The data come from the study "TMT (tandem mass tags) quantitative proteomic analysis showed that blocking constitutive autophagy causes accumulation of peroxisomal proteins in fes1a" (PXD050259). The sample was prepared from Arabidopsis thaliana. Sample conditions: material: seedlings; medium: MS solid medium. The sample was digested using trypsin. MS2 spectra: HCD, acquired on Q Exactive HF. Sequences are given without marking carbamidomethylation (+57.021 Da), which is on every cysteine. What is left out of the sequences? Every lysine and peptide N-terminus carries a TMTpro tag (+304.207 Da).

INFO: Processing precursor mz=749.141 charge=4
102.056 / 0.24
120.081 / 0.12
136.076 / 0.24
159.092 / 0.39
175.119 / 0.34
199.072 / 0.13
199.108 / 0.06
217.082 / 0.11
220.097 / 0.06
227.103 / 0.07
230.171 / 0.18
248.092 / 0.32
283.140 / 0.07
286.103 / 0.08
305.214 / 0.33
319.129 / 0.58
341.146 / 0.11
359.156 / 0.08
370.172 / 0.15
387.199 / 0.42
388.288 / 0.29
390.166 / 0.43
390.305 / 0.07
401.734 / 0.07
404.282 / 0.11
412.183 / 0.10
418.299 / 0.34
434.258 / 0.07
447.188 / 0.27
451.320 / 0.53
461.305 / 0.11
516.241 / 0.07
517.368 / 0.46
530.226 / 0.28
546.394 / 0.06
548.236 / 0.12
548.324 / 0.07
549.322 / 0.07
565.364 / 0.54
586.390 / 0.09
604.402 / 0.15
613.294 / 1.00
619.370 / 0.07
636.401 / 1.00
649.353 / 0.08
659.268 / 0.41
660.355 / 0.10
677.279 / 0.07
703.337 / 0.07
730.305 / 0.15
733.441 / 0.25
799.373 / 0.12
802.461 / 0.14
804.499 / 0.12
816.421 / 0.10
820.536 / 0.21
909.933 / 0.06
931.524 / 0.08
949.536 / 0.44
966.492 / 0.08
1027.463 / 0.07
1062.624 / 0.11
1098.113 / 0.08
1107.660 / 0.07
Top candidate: IVSESEILKEDDNNWPEPDR (near certain, 99%)
Modifications: only the fixed ones; Formula: C118[13C]14H207N29[15N]4O45; Monoisotopic mass: 2992.5275 Da; Share of listed intensity explained: 36%; Bond coverage: 12 of 19; Protein: Protein mago nashi homolog (MAGO, O23676); Observed mass: 2992.535 Da; Residues the ladder does not order: S5-L8, E10-D12, P18-D19
Annotation:
102.056 / 0.24 immonium E
120.081 / 0.12 unknown
136.076 / 0.24 unknown
159.092 / 0.39 immonium W
175.119 / 0.34 y1
199.072 / 0.13 unknown
199.108 / 0.06 unknown
217.082 / 0.11 unknown
220.097 / 0.06 unknown
227.103 / 0.07 unknown
230.171 / 0.18 unknown
248.092 / 0.32 unknown
283.140 / 0.07 unknown
286.103 / 0.08 unknown
305.214 / 0.33 tag ion
319.129 / 0.58 unknown
341.146 / 0.11 unknown
359.156 / 0.08 unknown
370.172 / 0.15 y3-NH3
387.199 / 0.42 y3
388.288 / 0.29 unknown
390.166 / 0.43 unknown
390.305 / 0.07 a1
401.734 / 0.07 unknown
404.282 / 0.11 unknown
412.183 / 0.10 unknown
418.299 / 0.34 b1
434.258 / 0.07 unknown
447.188 / 0.27 unknown
451.320 / 0.53 unknown
461.305 / 0.11 unknown
516.241 / 0.07 y4
517.368 / 0.46 b2
530.226 / 0.28 unknown
546.394 / 0.06 unknown
548.236 / 0.12 unknown
548.324 / 0.07 unknown
549.322 / 0.07 unknown
565.364 / 0.54 unknown
586.390 / 0.09 b3-H2O
604.402 / 0.15 b3
613.294 / 1.00 y5
619.370 / 0.07 unknown
636.401 / 1.00 unknown
649.353 / 0.08 unknown
659.268 / 0.41 unknown
660.355 / 0.10 unknown
677.279 / 0.07 unknown
703.337 / 0.07 unknown
730.305 / 0.15 unknown
733.441 / 0.25 b4
799.373 / 0.12 y6
802.461 / 0.14 b5-H2O
804.499 / 0.12 b9^2+
816.421 / 0.10 unknown
820.536 / 0.21 unknown
909.933 / 0.06 y12^2+
931.524 / 0.08 unknown
949.536 / 0.44 unknown
966.492 / 0.08 unknown
1027.463 / 0.07 y8
1062.624 / 0.11 unknown
1098.113 / 0.08 unknown
1107.660 / 0.07 unknown